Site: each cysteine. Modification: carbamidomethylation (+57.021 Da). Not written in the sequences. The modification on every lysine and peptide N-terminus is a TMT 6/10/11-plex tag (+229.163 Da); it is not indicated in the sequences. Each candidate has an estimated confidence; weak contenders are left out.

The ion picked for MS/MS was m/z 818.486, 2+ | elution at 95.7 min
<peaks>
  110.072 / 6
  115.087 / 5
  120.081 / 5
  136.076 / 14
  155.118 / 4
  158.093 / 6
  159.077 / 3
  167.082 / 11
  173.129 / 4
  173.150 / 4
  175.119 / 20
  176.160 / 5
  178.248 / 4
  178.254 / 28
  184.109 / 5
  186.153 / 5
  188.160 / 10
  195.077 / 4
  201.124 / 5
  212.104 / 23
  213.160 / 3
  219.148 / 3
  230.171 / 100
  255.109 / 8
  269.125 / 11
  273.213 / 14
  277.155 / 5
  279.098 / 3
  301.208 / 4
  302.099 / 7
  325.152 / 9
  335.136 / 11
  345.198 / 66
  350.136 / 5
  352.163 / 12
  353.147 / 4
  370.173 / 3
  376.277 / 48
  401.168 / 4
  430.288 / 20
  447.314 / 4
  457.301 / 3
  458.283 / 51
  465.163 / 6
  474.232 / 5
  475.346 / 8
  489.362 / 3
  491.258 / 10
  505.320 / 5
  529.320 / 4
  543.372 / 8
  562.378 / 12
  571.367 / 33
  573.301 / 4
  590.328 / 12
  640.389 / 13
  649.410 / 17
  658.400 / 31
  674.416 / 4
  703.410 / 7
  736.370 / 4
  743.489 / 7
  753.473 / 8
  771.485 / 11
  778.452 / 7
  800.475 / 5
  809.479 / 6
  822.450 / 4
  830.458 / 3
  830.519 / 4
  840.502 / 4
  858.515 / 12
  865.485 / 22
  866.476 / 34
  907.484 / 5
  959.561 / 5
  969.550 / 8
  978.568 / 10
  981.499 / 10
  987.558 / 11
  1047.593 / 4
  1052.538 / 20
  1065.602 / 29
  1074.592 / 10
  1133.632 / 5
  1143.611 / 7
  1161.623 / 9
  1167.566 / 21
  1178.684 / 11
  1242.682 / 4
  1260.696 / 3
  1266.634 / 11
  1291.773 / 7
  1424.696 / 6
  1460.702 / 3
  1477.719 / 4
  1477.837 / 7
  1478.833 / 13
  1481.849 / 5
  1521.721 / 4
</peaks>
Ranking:
- DLLSLSESSVK: 0.99
PTMs: only the fixed ones | Explained intensity: 56% | Bonds covered: 10 of 10 | From protein: Uncharacterized protein (Dhaf_3277, B8G2E5) | Taxon: Desulfitobacterium hafniense | Neutral mass: 1634.957 Da
Labelled peaks: 230.171 intact tag | 345.198 b1 | 458.283 b2 | 376.277 y1 | 571.367 b3 | 658.400 b4 | 1065.602 y8 | 865.485 y6 | 430.288 a2 | 649.410 y4 | 640.389 b4-H2O | 562.378 y3 | 858.515 b6 | 1178.684 y9 | 771.485 b5 | 987.558 b7 | 1074.592 b8 | 978.568 y7 | 1161.623 b9 | 753.473 b5-H2O | 969.550 b7-H2O | 475.346 y2 | 543.372 a3 | 1291.773 y10 | 743.489 a5 | 778.452 y5 | 1143.611 b9-H2O | 809.479 precursor-H2O++ | 201.124 int(LS) | 959.561 a7 | 1133.632 a9 | 173.129 int(LS-CO) | 830.519 a6 | 1047.593 y8-H2O | 1242.682 b10-H2O | 840.502 b6-H2O | 1260.696 b10

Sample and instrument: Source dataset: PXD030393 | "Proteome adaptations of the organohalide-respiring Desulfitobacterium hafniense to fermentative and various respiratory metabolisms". Sample from Desulfitobacterium hafniense DCB-2. Sample details: strain: DCB-2; material: cells; extract: OFF-Gel peptide fraction; fraction: 01. Proteins were subjected to digestion with trypsin. Precursors were fragmented using HCD; instrument: Orbitrap Fusion Lumos.